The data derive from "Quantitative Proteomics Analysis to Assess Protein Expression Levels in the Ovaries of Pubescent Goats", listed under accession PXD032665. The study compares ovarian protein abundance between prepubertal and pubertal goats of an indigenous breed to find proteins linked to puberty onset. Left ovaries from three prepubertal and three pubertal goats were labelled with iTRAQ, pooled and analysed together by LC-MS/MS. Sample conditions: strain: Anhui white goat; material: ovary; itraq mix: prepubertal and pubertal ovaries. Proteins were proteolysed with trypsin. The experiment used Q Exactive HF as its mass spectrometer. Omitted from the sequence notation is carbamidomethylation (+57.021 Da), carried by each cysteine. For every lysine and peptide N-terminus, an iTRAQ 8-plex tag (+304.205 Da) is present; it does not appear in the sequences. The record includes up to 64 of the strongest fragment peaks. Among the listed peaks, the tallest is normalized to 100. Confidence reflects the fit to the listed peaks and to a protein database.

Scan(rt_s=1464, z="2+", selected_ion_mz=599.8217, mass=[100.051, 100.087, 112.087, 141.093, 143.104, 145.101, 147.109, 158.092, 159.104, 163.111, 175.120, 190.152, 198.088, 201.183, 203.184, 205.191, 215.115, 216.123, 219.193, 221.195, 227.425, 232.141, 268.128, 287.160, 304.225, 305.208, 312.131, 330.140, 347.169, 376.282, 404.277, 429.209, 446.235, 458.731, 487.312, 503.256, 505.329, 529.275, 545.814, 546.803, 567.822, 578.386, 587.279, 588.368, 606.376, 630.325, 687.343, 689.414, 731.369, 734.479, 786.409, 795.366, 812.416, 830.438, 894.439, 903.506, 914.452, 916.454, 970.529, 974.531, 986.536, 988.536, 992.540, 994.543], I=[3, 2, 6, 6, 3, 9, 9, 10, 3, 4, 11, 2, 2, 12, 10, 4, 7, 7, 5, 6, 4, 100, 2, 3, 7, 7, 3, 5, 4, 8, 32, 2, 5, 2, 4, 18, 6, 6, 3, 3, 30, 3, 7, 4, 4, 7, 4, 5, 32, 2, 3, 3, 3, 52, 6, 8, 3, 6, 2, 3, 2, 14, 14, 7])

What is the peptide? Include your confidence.
VTTM[Oxidation]VDGR
Match probability: 99%

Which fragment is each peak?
{"y(1)": 175.12, "y(2)": 232.14, "y(3)": 347.17, "y(4)": 446.24, "y(7)": 795.37, "b(1)": 404.28, "b(2)": 505.33, "b(3)": 606.38, "y(1)-NH3": 158.09, "y(2)-NH3": 215.12, "y(3)-NH3": 330.14, "y(4)-NH3": 429.21, "y(5)-CH4SO": 529.28, "y(6)-CH4SO": 630.33, "y(7)-CH4SO": 731.37, "b(3)-H2O": 588.37, "b(4)-CH4SO": 689.41, "b(6)-CH4SO": 903.51, "a(3)": 578.39, "precursor-CH4SO^2+": 567.82, "Imm-R-NH3": 112.09}

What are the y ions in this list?
y1, y2, y3, y4 and y7.

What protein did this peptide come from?
E3 ubiquitin-protein ligase TRIM56 (A0A8C2RM80), residues 748 to 755; the same sequence is also encoded elsewhere (other genes: 1).